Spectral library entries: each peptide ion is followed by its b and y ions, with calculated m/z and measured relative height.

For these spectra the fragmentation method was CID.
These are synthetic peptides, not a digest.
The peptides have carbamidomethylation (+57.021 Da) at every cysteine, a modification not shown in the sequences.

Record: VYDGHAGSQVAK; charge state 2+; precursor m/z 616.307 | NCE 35
{218.150, 3} (y2+)
{263.139, 4} (b2+)
{295.169, 1} (y6++)
{317.218, 2} (y3+)
{322.145, 1} (b6++)
{350.656, 1} (b7++)
{378.166, 1} (b3+)
{394.172, 1} (b8++)
{399.217, 6} (y8++)
{427.728, 17} (y9++)
{435.187, 1} (b4+)
{445.277, 1} (y4+)
{458.201, 1} (b9++)
{485.241, 100} (y10++)
{507.736, 1} (b10++)
{532.309, 2} (y5+)
{543.254, 4} (b11++)
{566.773, 38} (y11++)
{572.246, 12} (b5+)
{589.330, 24} (y6+)
{643.283, 7} (b6+)
{660.367, 18} (y7+)
{700.305, 3} (b7+)
{787.337, 1} (b8+)
{797.426, 7} (y8+)
{854.448, 5} (y9+)
{915.396, 3} (b9+)
{969.475, 29} (y10+)
{1014.464, 5} (b10+)
{1085.501, 7} (b11+)
{1132.538, 1} (y11+)

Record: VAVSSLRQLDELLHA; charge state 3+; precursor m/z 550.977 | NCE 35
{171.113, 4} (b2+)
{227.114, 1} (y2+)
{227.145, 1} (y4++)
{270.181, 2} (b3+)
{340.198, 2} (y3+)
{349.179, 1} (y6++)
{357.213, 2} (b4+)
{357.219, 2} (b7++)
{405.721, 1} (y7++)
{421.248, 3} (b8++)
{444.245, 2} (b5+)
{453.282, 2} (y4+)
{469.751, 2} (y8++)
{477.790, 5} (b9++)
{557.329, 1} (b6+)
{582.325, 3} (y5+)
{604.343, 12} (y10++)
{647.859, 16} (y11++)
{656.367, 2} (b12++)
{691.375, 43} (y12++)
{697.352, 7} (y6+)
{713.430, 2} (b7+)
{740.910, 100} (y13++)
{776.428, 21} (y14++)
{810.436, 1} (y7+)
{841.489, 10} (b8+)
{938.494, 1} (y8+)
{954.573, 1} (b9+)
{1069.600, 1} (b10+)

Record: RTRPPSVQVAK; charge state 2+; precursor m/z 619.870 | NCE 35
{218.150, 4} (y2+)
{258.156, 5} (b2+)
{317.218, 3} (y3+)
{348.201, 2} (b6++)
{414.257, 20} (b3+)
{445.277, 4} (y4+)
{461.764, 23} (b8++)
{491.296, 2} (y9++)
{511.299, 32} (b9++)
{511.310, 32} (b4+)
{544.345, 5} (y5+)
{546.817, 100} (b10++)
{608.363, 11} (b5+)
{631.377, 1} (y6+)
{695.395, 3} (b6+)
{728.430, 2} (y7+)
{794.463, 1} (b7+)
{825.483, 52} (y8+)
{922.522, 2} (b8+)
{981.584, 2} (y9+)
{1021.590, 2} (b9+)
{1082.632, 7} (y10+)
{1092.627, 4} (b10+)

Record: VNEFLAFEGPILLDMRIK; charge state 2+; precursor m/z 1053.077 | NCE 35
{343.161, 2} (b3+)
{416.298, 3} (y3+)
{490.230, 4} (b4+)
{547.338, 45} (y4+)
{578.350, 2} (y10++)
{603.314, 4} (b5+)
{642.871, 1} (y11++)
{662.365, 16} (y5+)
{674.351, 6} (b6+)
{716.405, 3} (y12++)
{751.924, 7} (y13++)
{775.449, 14} (y6+)
{808.466, 10} (y14++)
{821.419, 6} (b7+)
{882.000, 16} (y15++)
{888.534, 19} (y7+)
{923.482, 1} (b16++)
{950.462, 11} (b8+)
{980.024, 3} (b17++)
{1001.618, 3} (y8+)
{1007.483, 6} (b9+)
{1098.670, 34} (y9+)
{1104.536, 2} (b10+)
{1155.692, 100} (y10+)
{1217.620, 6} (b11+)
{1284.734, 51} (y11+)
{1330.704, 6} (b12+)
{1431.803, 53} (y12+)
{1443.788, 5} (b13+)
{1502.840, 42} (y13+)
{1558.815, 8} (b14+)
{1615.924, 11} (y14+)
{1689.856, 1} (b15+)
{1762.992, 2} (y15+)
{1845.957, 1} (b16+)
{1892.035, 1} (y16+)
{1959.041, 2} (b17+)

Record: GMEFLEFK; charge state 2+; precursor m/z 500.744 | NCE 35
{147.113, 3} (y1+)
{189.069, 23} (b2+)
{268.658, 1} (y4++)
{294.181, 22} (y2+)
{318.112, 14} (b3+)
{342.192, 3} (y5++)
{406.713, 10} (y6++)
{423.224, 29} (y3+)
{465.180, 13} (b4+)
{472.233, 46} (y7++)
{536.308, 17} (y4+)
{578.264, 17} (b5+)
{683.376, 52} (y5+)
{707.307, 18} (b6+)
{812.419, 100} (y6+)
{854.375, 16} (b7+)
{943.459, 1} (y7+)

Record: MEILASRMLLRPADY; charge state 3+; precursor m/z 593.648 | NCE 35
{182.081, 5} (y1+)
{261.090, 25} (b2+)
{297.108, 2} (y2+)
{311.153, 1} (y5++)
{368.145, 1} (y3+)
{374.174, 11} (b3+)
{401.218, 9} (b7++)
{424.237, 2} (y7++)
{465.198, 10} (y4+)
{466.738, 7} (b8++)
{487.258, 6} (b4+)
{489.758, 3} (y8++)
{523.280, 14} (b9++)
{558.296, 5} (b5+)
{567.808, 11} (y9++)
{579.822, 14} (b10++)
{611.324, 10} (y10++)
{621.299, 7} (y5+)
{645.328, 1} (b6+)
{646.843, 44} (y11++)
{657.873, 20} (b11++)
{703.385, 42} (y12++)
{706.399, 5} (b12++)
{734.383, 18} (y6+)
{741.918, 18} (b13++)
{759.927, 100} (y13++)
{799.431, 55} (b14++)
{801.429, 4} (b7+)
{824.448, 51} (y14++)
{847.467, 5} (y7+)
{932.469, 6} (b8+)
{978.508, 3} (y8+)
{1045.553, 1} (b9+)

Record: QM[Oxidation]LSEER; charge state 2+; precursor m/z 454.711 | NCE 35
{175.119, 12} (y1+)
{276.101, 2} (b2+)
{304.162, 15} (y2+)
{317.164, 6} (y5++)
{390.681, 20} (y6++)
{433.204, 100} (y3+)
{476.217, 14} (b4+)
{520.236, 34} (y4+)
{605.260, 6} (b5+)
{633.320, 28} (y5+)
{734.303, 8} (b6+)
{780.356, 12} (y6+)

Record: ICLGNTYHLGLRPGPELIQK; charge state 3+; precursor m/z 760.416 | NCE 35
{251.173, 1} (y4++)
{274.122, 6} (b2+)
{275.171, 1} (y2+)
{364.221, 1} (y6++)
{387.206, 3} (b3+)
{388.255, 1} (y3+)
{441.258, 1} (y8++)
{444.228, 1} (b4+)
{480.224, 1} (b8++)
{501.340, 3} (y4+)
{519.309, 1} (y9++)
{536.766, 1} (b9++)
{558.270, 1} (b5+)
{565.277, 1} (b10++)
{575.851, 1} (y10++)
{604.362, 5} (y11++)
{630.382, 1} (y5+)
{659.318, 1} (b6+)
{660.904, 7} (y12++)
{699.869, 5} (b12++)
{727.435, 1} (y6+)
{729.433, 9} (y13++)
{784.456, 1} (y7+)
{810.965, 12} (y14++)
{822.381, 1} (b7+)
{825.433, 1} (b15++)
{861.489, 9} (y15++)
{881.509, 5} (y8+)
{889.954, 3} (b16++)
{918.510, 9} (y16++)
{947.021, 58} (y17++)
{959.440, 2} (b8+)
{1003.563, 100} (y18++)
{1037.610, 1} (y9+)
{1067.067, 9} (b19++)
{1072.524, 2} (b9+)
{1083.578, 8} (y19++)
{1129.546, 1} (b10+)
{1150.694, 1} (y10+)
{1207.716, 1} (y11+)
{1242.630, 1} (b11+)
{1320.800, 1} (y12+)
{1398.731, 1} (b12+)
{1457.859, 1} (y13+)

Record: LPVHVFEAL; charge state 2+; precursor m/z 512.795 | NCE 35
{203.139, 18} (y2+)
{211.144, 2} (b2+)
{224.139, 1} (b4++)
{273.674, 1} (b5++)
{310.213, 1} (b3+)
{332.182, 4} (y3+)
{347.208, 1} (b6++)
{358.192, 1} (y6++)
{411.729, 9} (b7++)
{447.248, 100} (b8++)
{447.271, 100} (b4+)
{456.253, 14} (y8++)
{479.250, 11} (y4+)
{546.340, 18} (b5+)
{578.318, 2} (y5+)
{693.408, 17} (b6+)
{715.377, 3} (y6+)
{814.446, 3} (y7+)
{822.451, 45} (b7+)
{893.488, 67} (b8+)
{911.499, 6} (y8+)

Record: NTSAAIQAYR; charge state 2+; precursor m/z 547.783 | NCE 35
{175.119, 6} (y1+)
{216.098, 34} (b2+)
{303.130, 3} (b3+)
{325.685, 1} (y5++)
{338.182, 45} (y2+)
{361.203, 1} (y6++)
{374.167, 9} (b4+)
{396.722, 1} (y7++)
{409.219, 28} (y3+)
{440.238, 6} (y8++)
{445.204, 22} (b5+)
{490.762, 10} (y9++)
{537.278, 43} (y4+)
{558.288, 13} (b6+)
{650.362, 52} (y5+)
{686.347, 11} (b7+)
{721.399, 60} (y6+)
{757.384, 25} (b8+)
{792.436, 42} (y7+)
{879.468, 100} (y8+)
{920.447, 11} (b9+)
{980.516, 1} (y9+)

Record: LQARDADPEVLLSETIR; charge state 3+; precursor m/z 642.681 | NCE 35
{195.129, 1} (y3++)
{235.148, 1} (b4++)
{242.150, 1} (b2+)
{288.203, 4} (y2+)
{292.661, 1} (b5++)
{303.166, 1} (y5++)
{313.187, 1} (b3+)
{328.180, 1} (b6++)
{359.708, 1} (y6++)
{385.693, 1} (b7++)
{389.251, 5} (y3+)
{416.250, 2} (y7++)
{434.220, 1} (b8++)
{465.785, 2} (y8++)
{469.288, 1} (b4+)
{498.741, 7} (b9++)
{518.293, 14} (y4+)
{530.306, 1} (y9++)
{548.275, 46} (b10++)
{578.832, 9} (y10++)
{584.315, 1} (b5+)
{605.325, 100} (y5+)
{636.346, 1} (y11++)
{655.352, 1} (b6+)
{661.359, 19} (b12++)
{704.875, 12} (b13++)
{718.409, 24} (y6+)
{729.378, 1} (y13++)
{769.396, 6} (b14++)
{770.379, 8} (b7+)
{807.428, 1} (y14++)
{819.920, 11} (b15++)
{831.493, 13} (y7+)
{842.947, 2} (y15++)
{867.432, 6} (b8+)
{876.462, 5} (b16++)
{906.976, 1} (y16++)
{930.562, 2} (y8+)
{996.474, 4} (b9+)
{1059.604, 1} (y9+)
{1095.543, 3} (b10+)
{1156.657, 1} (y10+)
{1208.627, 1} (b11+)
{1271.684, 1} (y11+)
{1321.711, 1} (b12+)
{1408.743, 1} (b13+)

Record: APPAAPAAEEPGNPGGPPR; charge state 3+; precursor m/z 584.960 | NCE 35
{169.097, 2} (b2+)
{175.119, 4} (y1+)
{185.116, 4} (y3++)
{242.137, 7} (y5++)
{266.150, 3} (b3+)
{272.172, 10} (y2+)
{290.664, 47} (y6++)
{337.187, 9} (b4+)
{347.685, 3} (y7++)
{369.224, 13} (y3+)
{408.224, 31} (b5+)
{424.722, 73} (y9++)
{426.246, 12} (y4+)
{483.267, 17} (y5+)
{489.244, 16} (y10++)
{505.277, 15} (b6+)
{576.314, 100} (b7+)
{580.320, 24} (y6+)
{589.283, 1} (y12++)
{624.802, 5} (y13++)
{647.351, 19} (b8+)
{673.328, 29} (y14++)
{694.363, 6} (y7+)
{708.847, 10} (y15++)
{744.365, 6} (y16++)
{751.385, 6} (y8+)
{776.394, 37} (b9+)
{792.892, 26} (y17++)
{841.418, 3} (y18++)
{848.437, 24} (y9+)
{905.436, 45} (b10+)
{977.480, 2} (y10+)
{1002.489, 1} (b11+)
{1059.510, 3} (b12+)
{1106.522, 1} (y11+)
{1173.553, 12} (b13+)